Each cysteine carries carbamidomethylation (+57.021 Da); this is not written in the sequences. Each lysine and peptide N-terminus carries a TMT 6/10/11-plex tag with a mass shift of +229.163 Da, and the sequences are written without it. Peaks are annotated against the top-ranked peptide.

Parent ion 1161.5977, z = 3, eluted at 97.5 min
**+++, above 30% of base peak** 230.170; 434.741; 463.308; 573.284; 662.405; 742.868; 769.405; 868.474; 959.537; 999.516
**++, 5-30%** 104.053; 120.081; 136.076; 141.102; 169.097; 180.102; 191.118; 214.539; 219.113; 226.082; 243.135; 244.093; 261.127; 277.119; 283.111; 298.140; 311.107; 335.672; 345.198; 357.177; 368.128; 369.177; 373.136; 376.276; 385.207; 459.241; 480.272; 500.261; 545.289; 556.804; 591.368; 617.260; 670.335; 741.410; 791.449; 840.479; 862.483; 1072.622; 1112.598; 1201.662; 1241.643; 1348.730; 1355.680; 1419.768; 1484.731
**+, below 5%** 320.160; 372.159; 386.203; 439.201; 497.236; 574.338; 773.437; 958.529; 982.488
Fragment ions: y1 = 376.28, y2 = 463.31, y3 = 591.37, y4 = 662.41, y5 = 791.45, y6 = 862.48, y7 = 959.54, y7^2 = 480.27, y8 = 1072.62, y9 = 1201.66, y10 = 1348.73, y11 = 1419.77, b1 = 345.20, b2 = 459.24, b3 = 573.28, b4 = 670.34, b5 = 769.41, b6 = 868.47, b7 = 999.52, b8 = 1112.60, b9 = 1241.64, b10 = 1355.68, b11 = 1484.73, y3-NH3 = 574.34, y5-H2O = 773.44, b7-NH3 = 982.49, a3 = 545.29, a5 = 741.41, a6 = 840.48, internal PA-CO = 141.10, internal PA = 169.10, internal AF-CO = 191.12, internal AF = 219.11, internal EN-H2O = 226.08, internal LE = 243.14, internal EN = 244.09, internal LM[+15.9949] = 261.13, internal FE = 277.12, internal M[+15.9949]Y-CO = 283.11, internal PAE = 298.14, internal M[+15.9949]Y = 311.11, internal YGV = 320.16, internal LEN = 357.18, internal M[+15.9949]YG = 368.13, internal PAEA = 369.18, internal ENE = 373.14, internal PAEAQ = 497.24, Imm-M = 104.05, Imm-F = 120.08, Imm-Y = 136.08, tag ion = 230.17
ID: DNNPVVMLENELM[+15.9949]YGVAFELPAEAQSK
Match probability: 0.99
Formula: C148[13C]8H246N34[15N]2O49S2; Calculated monoisotopic mass: 3481.7515 Da; Mass error: +5.7 ppm; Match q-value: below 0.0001; Neutral mass: 3481.771 Da

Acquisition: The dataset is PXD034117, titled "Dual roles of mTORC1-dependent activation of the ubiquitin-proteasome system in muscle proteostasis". The origin of the sample is Mus musculus. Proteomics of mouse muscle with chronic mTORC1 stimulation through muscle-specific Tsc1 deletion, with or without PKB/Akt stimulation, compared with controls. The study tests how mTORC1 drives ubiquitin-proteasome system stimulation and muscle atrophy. Digestion enzyme: trypsin. MS/MS acquired on Q Exactive HF.